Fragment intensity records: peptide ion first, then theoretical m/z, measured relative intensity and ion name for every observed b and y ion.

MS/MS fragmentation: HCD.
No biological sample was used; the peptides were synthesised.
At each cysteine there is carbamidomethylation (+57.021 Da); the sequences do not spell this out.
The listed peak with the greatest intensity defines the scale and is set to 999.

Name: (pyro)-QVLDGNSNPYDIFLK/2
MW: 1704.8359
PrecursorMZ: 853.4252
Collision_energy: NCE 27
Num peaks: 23
147.113 220 y1+
211.108 20 b2+
260.197 180 y2+
324.192 170 b3+
407.265 519 y3+
439.219 140 b4+
448.250 30 y7++
496.240 70 b5+
520.349 140 y4+
610.283 130 b6+
635.376 130 y5+
691.833 30 y12++
697.315 190 b7+
748.375 80 y13++
798.440 40 y6+
811.358 40 b8+
895.492 999 y7+
1009.535 280 y8+
1096.567 280 y9+
1210.610 90 y10+
1267.632 100 y11+
1299.585 20 b12+
1382.659 60 y12+

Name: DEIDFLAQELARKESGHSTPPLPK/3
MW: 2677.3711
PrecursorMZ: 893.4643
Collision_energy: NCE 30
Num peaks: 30
147.113 161 y1+
244.166 999 y2+
245.077 870 b2+
357.250 129 y3+
358.161 129 b3+
454.302 32 y4+
473.188 290 b4+
551.355 451 y5+
620.256 193 b5+
652.403 64 y6+
717.397 32 y13++
733.340 64 b6+
739.435 64 y7+
752.915 97 y14++
804.377 32 b7+
809.457 97 y15++
829.923 64 b14++
873.439 32 b15++
873.979 161 y16++
933.515 32 y9+
938.008 258 y17++
970.479 64 b17++
973.526 709 y18++
1020.547 64 y10+
1030.068 354 y19++
1064.519 97 b19++
1103.603 258 y20++
1161.116 548 y21++
1217.658 129 y22++
1218.114 516 b22++

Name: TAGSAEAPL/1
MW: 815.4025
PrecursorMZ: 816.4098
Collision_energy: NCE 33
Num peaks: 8
173.092 180 b2+
229.155 999 y2+
230.114 120 b3+
300.192 240 y3+
317.146 170 b4+
388.183 250 b5+
517.225 240 b6+
588.262 280 b7+

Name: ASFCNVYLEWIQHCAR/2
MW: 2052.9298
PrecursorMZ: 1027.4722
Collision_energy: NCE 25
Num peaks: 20
175.119 60 y1+
406.187 280 y3+
543.246 390 y4+
580.218 70 b5+
671.304 500 y5+
679.287 310 b6+
784.388 320 y6+
794.888 110 y12++
842.350 90 b7+
874.903 250 y13++
948.438 230 y14++
955.434 60 b8+
970.468 709 y7+
991.954 90 y15++
1084.477 110 b9+
1099.510 639 y8+
1212.594 440 y9+
1270.556 90 b10+
1375.658 999 y10+
1474.726 160 y11+